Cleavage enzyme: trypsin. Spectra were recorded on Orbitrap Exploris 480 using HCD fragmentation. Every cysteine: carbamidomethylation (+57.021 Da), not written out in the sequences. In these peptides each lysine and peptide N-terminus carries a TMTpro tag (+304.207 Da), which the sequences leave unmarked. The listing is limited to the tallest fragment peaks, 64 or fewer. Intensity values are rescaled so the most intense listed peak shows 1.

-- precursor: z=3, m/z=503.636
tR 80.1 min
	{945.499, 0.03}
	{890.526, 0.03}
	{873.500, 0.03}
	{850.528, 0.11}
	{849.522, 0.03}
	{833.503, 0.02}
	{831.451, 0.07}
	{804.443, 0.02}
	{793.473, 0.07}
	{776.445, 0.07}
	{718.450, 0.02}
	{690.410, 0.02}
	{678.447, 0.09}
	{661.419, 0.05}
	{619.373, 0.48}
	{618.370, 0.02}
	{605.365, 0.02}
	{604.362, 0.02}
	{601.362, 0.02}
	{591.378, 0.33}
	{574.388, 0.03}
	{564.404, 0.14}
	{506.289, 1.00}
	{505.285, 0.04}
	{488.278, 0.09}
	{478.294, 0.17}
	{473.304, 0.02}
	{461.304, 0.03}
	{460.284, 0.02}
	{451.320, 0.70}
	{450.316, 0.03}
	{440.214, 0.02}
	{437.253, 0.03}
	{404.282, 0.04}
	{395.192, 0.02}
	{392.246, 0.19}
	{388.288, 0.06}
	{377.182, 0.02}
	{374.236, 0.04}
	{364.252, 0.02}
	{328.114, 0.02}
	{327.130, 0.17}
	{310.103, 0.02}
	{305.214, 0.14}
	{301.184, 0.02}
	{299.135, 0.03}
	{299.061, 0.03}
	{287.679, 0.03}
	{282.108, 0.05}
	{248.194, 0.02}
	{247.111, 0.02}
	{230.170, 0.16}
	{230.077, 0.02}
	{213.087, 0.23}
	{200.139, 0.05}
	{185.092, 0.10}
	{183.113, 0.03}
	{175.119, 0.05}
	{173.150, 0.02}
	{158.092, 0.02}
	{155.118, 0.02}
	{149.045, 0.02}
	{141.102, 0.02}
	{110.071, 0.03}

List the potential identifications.
SNLPDNLK (0.99)

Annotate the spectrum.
{"185.092": "int. PD-CO", "213.087": "int. PD", "230.077": "int. DN", "305.214": "whole tag", "327.130": "int. PDN", "364.252": "a1", "392.246": "b1", "437.253": "y5-NH3++", "440.214": "int. NLPD", "451.320": "y1", "478.294": "a2", "488.278": "b2-H2O", "506.289": "b2", "564.404": "y2", "591.378": "a3", "601.362": "b3-H2O", "619.373": "b3", "661.419": "y3-NH3", "678.447": "y3", "776.445": "y4-NH3", "793.473": "y4", "831.451": "b5", "873.500": "y5-NH3", "890.526": "y5", "945.499": "b6"}